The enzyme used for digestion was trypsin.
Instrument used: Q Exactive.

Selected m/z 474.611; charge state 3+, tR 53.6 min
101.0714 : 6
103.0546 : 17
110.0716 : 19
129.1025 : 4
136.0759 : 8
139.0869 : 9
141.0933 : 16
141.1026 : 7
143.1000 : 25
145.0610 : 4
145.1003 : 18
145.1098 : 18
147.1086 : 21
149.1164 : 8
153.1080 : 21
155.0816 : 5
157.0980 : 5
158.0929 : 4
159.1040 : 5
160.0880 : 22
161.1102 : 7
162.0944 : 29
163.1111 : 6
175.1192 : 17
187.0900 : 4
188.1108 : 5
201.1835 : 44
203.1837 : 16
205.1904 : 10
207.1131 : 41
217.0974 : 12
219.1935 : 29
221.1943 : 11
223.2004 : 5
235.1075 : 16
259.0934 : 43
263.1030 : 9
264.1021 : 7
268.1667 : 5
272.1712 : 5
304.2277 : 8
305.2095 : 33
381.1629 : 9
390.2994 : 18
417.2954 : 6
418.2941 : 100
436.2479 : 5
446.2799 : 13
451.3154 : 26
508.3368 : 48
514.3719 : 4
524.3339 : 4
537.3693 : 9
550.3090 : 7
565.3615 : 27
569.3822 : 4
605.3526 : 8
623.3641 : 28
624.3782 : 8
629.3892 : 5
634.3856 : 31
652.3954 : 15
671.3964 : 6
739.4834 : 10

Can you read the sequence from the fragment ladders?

The precursor at m/z 474.611, charge 3+, has a neutral mass of 1420.811 Da.

For the y series, read from the C-terminus and start from water plus a proton (19.018):
y1 451.3154: +432.2976 = K(+304.21)
y2 508.3368: +57.0214 = G
y3 623.3641: +115.0273 = D
Last y ion to MH+: 798.45 = a gap of unknown composition

In the b series, reading runs from the N-terminus and begins at a proton (1.007):
b1 418.2941: +417.2868 = L/I with the terminal +304.21
b2 565.3615: +147.0674 = F
b3 652.3954: +87.0339 = S

Across the two ladders, b 652.3954 to the complement of y 623.3641: 147.07 = F

Peptide: (itraq8)-IFSFDGK(itraq8) | calculated mass: 1420.818 Da. Note that the steps do not separate L from I.

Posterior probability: 0.99
Interpreted peaks: intact tag (305.21), a1 (390.30), b1 (418.29), y1 (451.32), y2 (508.34), a2 (537.37), b2 (565.36), y3-H2O (605.35), y3 (623.36), b3-H2O (634.39), b3 (652.40)